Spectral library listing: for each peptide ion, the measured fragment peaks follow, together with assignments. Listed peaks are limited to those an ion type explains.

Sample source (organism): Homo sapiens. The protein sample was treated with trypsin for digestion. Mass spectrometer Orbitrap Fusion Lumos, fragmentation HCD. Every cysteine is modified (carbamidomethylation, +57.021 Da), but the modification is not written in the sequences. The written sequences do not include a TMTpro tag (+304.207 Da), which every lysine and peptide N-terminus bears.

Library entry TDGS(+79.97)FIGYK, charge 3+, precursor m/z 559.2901
120.081,374 <imm. F>; 136.076,331 <imm. Y>;
305.215,234 <intact tag>; 406.262,122 <b1>;
451.320,999 <y1>; 521.289,246 <b2>;
578.310,133 <b3>; 614.383,272 <y2>;
647.332,644 <b4-H3PO4>; 671.405,862 <y3>;
794.400,844 <b5-H3PO4>; 907.485,49 <b6-H3PO4>;
964.505,98 <b7-H3PO4>
Match confidence: 99%